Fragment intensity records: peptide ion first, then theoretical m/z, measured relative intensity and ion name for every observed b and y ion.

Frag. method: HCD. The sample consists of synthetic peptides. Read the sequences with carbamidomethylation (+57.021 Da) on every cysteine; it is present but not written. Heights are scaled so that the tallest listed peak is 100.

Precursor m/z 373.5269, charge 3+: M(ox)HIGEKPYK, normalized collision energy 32
147.113 69 y1
204.118 38 y3(2+)
285.102 38 b2
310.176 64 y2
361.198 8 y6(2+)
398.186 17 b3
407.229 100 y3
417.740 5 y7(2+)
455.207 11 b4
486.269 6 y8(2+)
535.324 12 y4
584.250 8 b5
721.388 20 y6
834.472 4 y7

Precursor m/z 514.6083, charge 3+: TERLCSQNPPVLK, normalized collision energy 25
147.113 7 y1
231.098 5 b2
260.197 5 y2
277.189 27 y5(2+)
330.660 10 b5(2+)
334.211 5 y6(2+)
374.176 7 b6(2+)
387.199 4 b3
398.240 3 y7(2+)
438.206 18 b7(2+)
456.318 11 y4
495.227 22 b8(2+)
500.283 8 b4
521.771 1 y9(2+)
543.753 2 b9(2+)
553.371 100 y5
641.814 4 b11(2+)
656.364 13 y11(2+)
660.313 21 b5
667.414 57 y6
698.356 2 b12(2+)
720.885 4 y12(2+)
747.345 13 b6
795.472 3 y7
875.404 18 b7
882.504 4 y8
989.447 14 b8

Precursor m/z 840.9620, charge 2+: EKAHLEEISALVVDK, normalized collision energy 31
147.113 45 y1
262.140 96 y2
329.182 11 b3
361.208 100 y3
460.277 29 y4
466.241 44 b4
519.267 7 b9(2+)
554.785 24 b10(2+)
573.361 19 y5
579.325 27 b5
611.327 40 b11(2+)
660.862 25 b12(2+)
676.875 75 y12(2+)
710.396 7 b13(2+)
712.393 67 y13(2+)
731.430 27 y7
776.441 25 y14(2+)
837.410 9 b7
844.514 22 y8
950.494 23 b8
973.556 26 y9
1037.526 7 b9
1102.599 68 y10
1108.563 27 b10
1215.683 62 y11
1221.647 39 b11
1320.716 49 b12
1352.742 26 y12
1419.784 9 b13
1423.779 19 y13
1534.811 7 b14

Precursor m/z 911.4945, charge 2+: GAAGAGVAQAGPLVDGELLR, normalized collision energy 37
129.066 8 b2
175.119 35 y1
200.103 16 b3
257.124 25 b4
288.203 5 y2
328.162 12 b5
385.183 12 b6
401.287 14 y3
484.251 6 b7
530.330 2 y4
555.289 5 b8
570.325 2 y11(2+)
587.351 100 y5
702.378 18 y6
801.446 8 y7
914.531 2 y8
1011.583 27 y9
1068.605 63 y10
1139.642 41 y11
1267.700 20 y12
1338.738 53 y13
1437.806 4 y14
1494.828 11 y15

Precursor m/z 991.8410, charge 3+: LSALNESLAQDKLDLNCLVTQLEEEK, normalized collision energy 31
147.113 14 y1
201.123 29 b2
272.160 57 b3
276.155 16 y2
385.245 8 b4
405.198 24 y3
499.287 12 b5
534.241 40 y4
628.330 8 b6
647.325 40 y5
715.362 7 b7
775.383 22 y6
828.446 10 b8
876.431 100 y7
899.483 8 b9
973.991 13 y16(2+)
975.499 70 y8
1073.538 19 y18(2+)
1088.583 29 y9
1173.597 29 y20(2+)
1248.614 31 y10
1295.139 22 y22(2+)
1362.657 25 y11
1475.741 10 y12
1590.768 17 y13

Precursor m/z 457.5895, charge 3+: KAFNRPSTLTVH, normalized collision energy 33
156.077 100 y1
200.139 3 b2
255.145 7 y2
309.180 1 b5(2+)
329.182 4 y6(2+)
347.208 1 b3
356.193 2 y3
451.746 1 b8(2+)
469.277 1 y4
508.288 2 b9(2+)
512.780 2 y9(2+)
558.812 3 b10(2+)
570.325 1 y5
586.315 8 y10(2+)
617.352 1 b5
621.833 15 y11(2+)
754.409 1 y7
1015.568 1 b9
1116.616 1 b10

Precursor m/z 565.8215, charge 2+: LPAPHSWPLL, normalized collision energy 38
132.102 47 y1
211.144 100 b2
245.186 24 y2
282.181 13 b3
302.166 4 b6(2+)
342.239 51 y3
379.234 2 b4
395.206 20 b7(2+)
443.732 7 b8(2+)
516.293 12 b5
528.318 9 y4
603.325 28 b6
752.409 5 y6
789.404 60 b7
849.462 10 y7
886.457 14 b8
920.499 3 y8
999.541 8 b9
1017.552 4 y9

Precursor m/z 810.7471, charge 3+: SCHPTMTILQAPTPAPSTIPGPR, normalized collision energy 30
385.129 11 b3
412.735 44 y8(2+)
426.246 26 y4
464.704 5 b8(2+)
496.780 37 y10(2+)
521.246 13 b9(2+)
547.304 5 y11(2+)
583.229 3 b5
585.276 8 b10(2+)
595.830 20 y12(2+)
620.794 8 b11(2+)
631.349 11 y13(2+)
714.270 3 b6
727.410 3 y7
815.317 12 b7
824.462 68 y8
895.500 9 y9
928.402 33 b8
992.552 88 y10
1041.486 28 b9
1093.600 7 y11
1169.544 28 b10
1190.653 100 y12
1240.581 39 b11
1261.690 12 y13
1438.682 4 b13

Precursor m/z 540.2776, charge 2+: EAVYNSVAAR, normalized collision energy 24
175.119 6 y1
201.087 43 b2
246.156 9 y2
300.155 26 b3
309.172 1 y6(2+)
317.193 30 y3
390.704 21 y7(2+)
416.262 18 y4
440.238 16 y8(2+)
463.219 3 b4
475.756 2 y9(2+)
503.294 55 y5
577.262 2 b5
617.337 83 y6
664.294 1 b6
763.362 11 b7
780.400 100 y7
834.399 1 b8
879.468 26 y8
950.505 1 y9

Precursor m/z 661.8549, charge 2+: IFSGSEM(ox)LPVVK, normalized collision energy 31
147.113 35 y1
246.181 20 y2
261.160 59 b2
348.192 11 b3
442.302 61 y4
459.752 6 y8(2+)
531.779 10 y10(2+)
555.386 9 y5
605.313 19 y11(2+)
702.422 11 y6
768.323 4 b7
831.464 11 y7
918.496 13 y8
975.518 30 y9
1062.550 100 y10
1209.618 17 y11

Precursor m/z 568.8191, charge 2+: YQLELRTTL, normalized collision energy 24
132.102 2 y1
233.150 2 y2
292.129 58 b2
334.197 1 y3
405.213 8 b3
423.258 1 y7(2+)
452.748 1 b7(2+)
487.287 4 y8(2+)
490.298 6 y4
503.272 6 b8(2+)
534.256 4 b4
603.382 14 y5
647.340 1 b5
732.425 28 y6
803.441 2 b6
845.509 100 y7
904.489 3 b7
973.568 4 y8
1005.536 2 b8

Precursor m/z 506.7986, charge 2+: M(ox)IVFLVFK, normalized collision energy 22
147.113 8 y1
261.127 36 b2
294.181 12 y2
360.195 18 b3
376.739 2 y6(2+)
393.250 10 y3
506.334 96 y4
620.348 3 b5
653.402 43 y5
719.416 6 b6
752.471 100 y6
865.555 8 y7
866.484 3 b7